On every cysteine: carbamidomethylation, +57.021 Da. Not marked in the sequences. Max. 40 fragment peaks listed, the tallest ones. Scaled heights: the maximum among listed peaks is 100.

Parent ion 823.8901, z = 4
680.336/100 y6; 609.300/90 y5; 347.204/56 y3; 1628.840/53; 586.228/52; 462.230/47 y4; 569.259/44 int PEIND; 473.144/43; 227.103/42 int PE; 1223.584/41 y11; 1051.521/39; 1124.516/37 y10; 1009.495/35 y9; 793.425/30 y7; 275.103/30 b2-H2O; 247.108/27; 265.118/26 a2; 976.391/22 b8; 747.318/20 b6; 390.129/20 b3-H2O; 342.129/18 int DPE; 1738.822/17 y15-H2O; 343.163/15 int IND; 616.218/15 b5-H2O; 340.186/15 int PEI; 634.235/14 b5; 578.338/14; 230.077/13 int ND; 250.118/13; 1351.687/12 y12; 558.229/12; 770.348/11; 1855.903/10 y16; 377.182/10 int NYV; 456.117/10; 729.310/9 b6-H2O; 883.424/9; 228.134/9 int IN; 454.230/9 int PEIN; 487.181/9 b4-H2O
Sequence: EYDPEINDIANYVQNYKVDSELAFDTAR 0.90
Calculated mass: 3291.5208 Da
Precursor error: +3.2 ppm
Explained intensity: 74%
Bond coverage: 13 of 27
Protein's organism: Verticillium dahliae

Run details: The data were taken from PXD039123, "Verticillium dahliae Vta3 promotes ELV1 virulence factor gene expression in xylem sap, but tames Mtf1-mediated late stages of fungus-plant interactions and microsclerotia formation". Organism: Verticillium dahliae JR2. Experimental condition: strain: JR2; material: mycelium; medium: potato dextrose medium; time: 5 days growth; extract: GFP-Trap pull-down eluate. Proteolysis: trypsin. Note that the instrument was Q Exactive HF. These are deconvoluted peaks, so an ion of higher charge, the precursor included, can appear at its 1+ m/z.